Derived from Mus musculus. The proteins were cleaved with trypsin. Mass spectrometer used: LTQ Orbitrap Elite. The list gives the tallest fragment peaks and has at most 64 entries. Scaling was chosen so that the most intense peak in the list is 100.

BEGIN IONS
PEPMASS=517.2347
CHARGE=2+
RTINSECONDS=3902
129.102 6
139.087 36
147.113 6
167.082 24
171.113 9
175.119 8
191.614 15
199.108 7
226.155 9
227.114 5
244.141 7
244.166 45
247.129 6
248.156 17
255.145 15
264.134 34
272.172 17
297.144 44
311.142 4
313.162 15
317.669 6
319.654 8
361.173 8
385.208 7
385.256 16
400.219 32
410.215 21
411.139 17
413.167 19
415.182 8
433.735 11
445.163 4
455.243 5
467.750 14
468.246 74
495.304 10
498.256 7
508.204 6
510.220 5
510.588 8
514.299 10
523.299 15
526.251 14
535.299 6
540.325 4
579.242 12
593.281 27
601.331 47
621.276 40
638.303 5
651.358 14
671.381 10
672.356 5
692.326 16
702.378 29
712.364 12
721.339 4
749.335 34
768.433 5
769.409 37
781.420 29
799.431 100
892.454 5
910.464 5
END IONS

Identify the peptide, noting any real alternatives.
S[+79.9663]PPEDAIPK
Probability: 99%

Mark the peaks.
p-H3PO4^2 468.246, y(2) 244.166, y(7) 769.409, b(3)-H3PO4 264.134, b(2)-H3PO4 167.082, int. PEDA 413.167, b(7)-H3PO4 692.326, int. PEDAI 526.251, b(6)-H3PO4 579.242, y(8)^2 433.735, y(2)-H2O 226.155, y(7)^2 385.208, b(5)-H3PO4 508.204, y(1) 147.113, y(1)-H2O 129.102, int. PPEDA 510.220, y(6) 672.356

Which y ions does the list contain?
y1, y2, y6, y7 and y8.

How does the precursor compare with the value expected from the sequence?
Expected m/z 517.2337; deviation +1.9 ppm.

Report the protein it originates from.
Regulator of chromosome condensation (Rcc1, Q8VE37), residues 11 to 19.